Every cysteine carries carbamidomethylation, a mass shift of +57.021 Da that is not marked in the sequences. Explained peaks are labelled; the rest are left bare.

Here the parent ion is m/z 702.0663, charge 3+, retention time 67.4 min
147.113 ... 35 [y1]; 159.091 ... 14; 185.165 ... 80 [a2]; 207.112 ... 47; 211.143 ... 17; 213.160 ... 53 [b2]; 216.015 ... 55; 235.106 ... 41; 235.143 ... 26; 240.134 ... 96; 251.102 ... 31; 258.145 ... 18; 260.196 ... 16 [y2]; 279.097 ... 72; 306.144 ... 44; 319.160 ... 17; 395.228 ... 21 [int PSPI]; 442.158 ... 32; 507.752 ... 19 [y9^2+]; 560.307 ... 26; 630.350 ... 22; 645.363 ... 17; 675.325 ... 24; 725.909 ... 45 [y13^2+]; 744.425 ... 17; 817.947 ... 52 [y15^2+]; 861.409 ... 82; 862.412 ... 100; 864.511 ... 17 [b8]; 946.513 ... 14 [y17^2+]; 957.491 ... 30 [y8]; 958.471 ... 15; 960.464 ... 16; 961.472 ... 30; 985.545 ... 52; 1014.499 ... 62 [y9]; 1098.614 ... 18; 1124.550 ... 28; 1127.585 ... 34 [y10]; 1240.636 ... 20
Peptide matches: {"LVEKPSPILLGPHDFSNIK": "near certain, 99%"}
Precursor error: +2.0 ppm
Bonds covered: 9 of 18
Precursor neutral mass: 2103.177 Da

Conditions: The proteins had been digested by trypsin. Spectra were acquired by HCD fragmentation; the instrument was Q Exactive HF-X.